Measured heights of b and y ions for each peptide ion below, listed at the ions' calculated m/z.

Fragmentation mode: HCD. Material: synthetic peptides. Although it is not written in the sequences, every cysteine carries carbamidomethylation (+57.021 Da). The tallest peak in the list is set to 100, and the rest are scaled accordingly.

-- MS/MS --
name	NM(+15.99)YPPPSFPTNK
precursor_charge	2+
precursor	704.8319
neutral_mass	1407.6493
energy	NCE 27
peak_mz | Rel. Int. % | assignment
:-: | :-: | :-:
147.113 | 5 | y1
262.086 | 90 | b2
362.203 | 1 | y3
425.149 | 34 | b3
444.235 | 7 | y8++
459.256 | 10 | y4
492.761 | 17 | y9++
574.293 | 5 | y10++
790.409 | 7 | y7
887.462 | 23 | y8
984.515 | 100 | y9
1147.578 | 20 | y10

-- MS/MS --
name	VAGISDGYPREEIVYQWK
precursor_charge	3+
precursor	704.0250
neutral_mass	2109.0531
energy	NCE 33
peak_mz | Rel. Int. % | assignment
:-: | :-: | :-:
147.113 | 80 | y1
171.113 | 99 | b2
228.134 | 100 | b3
333.192 | 76 | y2
573.283 | 18 | b11++
624.314 | 18 | y4
674.356 | 12 | y10++
784.399 | 62 | y12++
825.412 | 16 | b15++
836.466 | 12 | y6
885.428 | 100 | y14++
970.481 | 73 | y16++
1006.000 | 52 | y17++
1016.516 | 16 | b10

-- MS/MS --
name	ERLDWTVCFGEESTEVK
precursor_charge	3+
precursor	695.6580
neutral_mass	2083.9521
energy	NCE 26
peak_mz | Rel. Int. % | assignment
:-: | :-: | :-:
147.113 | 25 | y1
401.198 | 7 | b6++
513.243 | 18 | y9++
514.262 | 5 | b4
563.304 | 17 | y5
593.258 | 49 | y10++
692.346 | 35 | y6
700.341 | 14 | b5
801.389 | 64 | b6
821.389 | 35 | y7
878.410 | 100 | y8
900.457 | 79 | b7
1025.479 | 93 | y9
1060.488 | 39 | b8
1185.509 | 57 | y10

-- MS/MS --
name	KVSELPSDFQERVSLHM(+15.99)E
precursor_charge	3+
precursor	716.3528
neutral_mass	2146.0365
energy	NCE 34
peak_mz | Rel. Int. % | assignment
:-: | :-: | :-:
148.060 | 19 | y1
228.171 | 46 | b2
295.096 | 86 | y2
315.203 | 9 | b3
432.155 | 55 | y3
444.245 | 12 | b4
545.239 | 8 | y4
557.329 | 32 | b5
566.288 | 4 | b10++
572.774 | 4 | y9++
632.271 | 11 | y5
646.309 | 20 | y10++
703.822 | 4 | y11++
708.859 | 5 | b12++
731.339 | 12 | y6
747.338 | 9 | y12++
795.865 | 100 | y13++
801.910 | 16 | b14++
852.406 | 18 | y14++
856.441 | 12 | b8
858.452 | 31 | b15++
887.440 | 9 | y7
916.928 | 4 | y15++
926.981 | 13 | b16++
960.444 | 29 | y16++
1016.483 | 6 | y8
1131.568 | 11 | b10
1144.542 | 5 | y9
1291.610 | 5 | y10

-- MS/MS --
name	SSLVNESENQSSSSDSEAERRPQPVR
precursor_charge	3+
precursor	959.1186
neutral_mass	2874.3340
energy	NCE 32
peak_mz | Rel. Int. % | assignment
:-: | :-: | :-:
175.071 | 15 | b2
175.119 | 26 | y1
288.155 | 59 | b3
376.730 | 3 | y6++
387.224 | 14 | b4
454.780 | 29 | y7++
501.267 | 5 | b5
554.820 | 16 | y9++
596.352 | 16 | y5
630.309 | 10 | b6
662.858 | 100 | y11++
720.371 | 4 | y12++
752.453 | 6 | y6
763.887 | 4 | y13++
807.403 | 6 | y14++
850.919 | 9 | y15++
894.435 | 13 | y16++
908.554 | 4 | y7
958.464 | 11 | y17++
1015.486 | 28 | y18++
1080.007 | 12 | y19++
1088.485 | 4 | b10
1123.523 | 34 | y20++
1140.502 | 7 | b21++
1188.045 | 18 | y21++
1189.029 | 14 | b22++
1245.066 | 65 | y22++
1294.600 | 18 | y23++
1351.118 | 11 | b25++
1351.142 | 11 | y24++
1551.641 | 3 | b15

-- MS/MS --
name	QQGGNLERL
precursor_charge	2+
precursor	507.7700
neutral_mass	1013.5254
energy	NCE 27
peak_mz | Rel. Int. % | assignment
:-: | :-: | :-:
132.102 | 3 | y1
257.124 | 12 | b2
288.203 | 24 | y2
314.146 | 1 | b3
322.690 | 1 | y5++
351.201 | 1 | y6++
379.711 | 4 | y7++
417.246 | 33 | y3
442.223 | 21 | b8++
443.741 | 2 | y8++
530.330 | 29 | y4
644.373 | 13 | y5
701.394 | 14 | y6
758.416 | 100 | y7
886.474 | 5 | y8

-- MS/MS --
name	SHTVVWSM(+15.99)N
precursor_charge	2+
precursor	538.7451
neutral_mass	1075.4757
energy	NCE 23
peak_mz | Rel. Int. % | assignment
:-: | :-: | :-:
133.061 | 66 | y1
225.098 | 12 | b2
280.096 | 53 | y2
326.146 | 4 | b3
355.685 | 5 | b6++
367.128 | 82 | y3
399.201 | 4 | b7++
425.214 | 19 | b4
472.718 | 8 | b8++
524.283 | 100 | b5
553.208 | 62 | y4
652.276 | 15 | y5
710.362 | 83 | b6
797.394 | 34 | b7
944.429 | 53 | b8

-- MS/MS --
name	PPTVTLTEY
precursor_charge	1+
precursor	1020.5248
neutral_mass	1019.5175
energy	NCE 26
peak_mz | Rel. Int. % | assignment
:-: | :-: | :-:
195.113 | 3 | b2
296.160 | 20 | b3
395.229 | 65 | b4
412.171 | 3 | y3
496.277 | 60 | b5
525.255 | 1 | y4
609.361 | 80 | b6
626.303 | 4 | y5
710.408 | 60 | b7
725.372 | 3 | y6
826.419 | 2 | y7
839.451 | 100 | b8
923.472 | 19 | y8

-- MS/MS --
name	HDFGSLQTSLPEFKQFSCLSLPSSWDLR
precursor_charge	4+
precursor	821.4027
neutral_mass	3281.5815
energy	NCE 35
peak_mz | Rel. Int. % | assignment
:-: | :-: | :-:
175.119 | 13 | y1
253.093 | 11 | b2
288.203 | 48 | y2
329.153 | 5 | b6++
393.182 | 4 | b7++
400.162 | 3 | b3
403.230 | 2 | y3
430.717 | 10 | y7++
443.706 | 3 | b8++
457.183 | 3 | b4
487.259 | 1 | y8++
544.215 | 18 | b5
589.309 | 4 | y4
657.299 | 20 | b6
676.341 | 9 | y5
763.373 | 15 | y6
785.358 | 15 | b7
794.394 | 1 | b14++
858.423 | 1 | b15++
860.426 | 100 | y7
886.405 | 3 | b8
975.473 | 2 | b17++
1050.515 | 1 | y17++
1060.542 | 15 | y9
1086.521 | 11 | b10
1099.041 | 2 | y18++
1155.583 | 1 | y19++
1173.626 | 3 | y10
1183.574 | 1 | b11
1312.617 | 2 | b12
1333.657 | 1 | y11
1420.689 | 4 | y12
1459.685 | 2 | b13
1567.757 | 3 | y13
1695.816 | 1 | y14

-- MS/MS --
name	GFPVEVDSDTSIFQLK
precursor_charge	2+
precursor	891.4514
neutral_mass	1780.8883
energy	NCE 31
peak_mz | Rel. Int. % | assignment
:-: | :-: | :-:
147.113 | 16 | y1
205.097 | 7 | b2
260.197 | 18 | y2
302.150 | 37 | b3
388.255 | 13 | y3
401.218 | 7 | b4
530.261 | 21 | b5
535.324 | 48 | y4
629.329 | 9 | b6
648.408 | 12 | y5
735.440 | 12 | y6
789.406 | 91 | y14++
836.488 | 18 | y7
951.515 | 15 | y8
1038.547 | 47 | y9
1153.573 | 100 | y10
1252.642 | 68 | y11
1381.685 | 82 | y12
1480.753 | 20 | y13
1577.806 | 11 | y14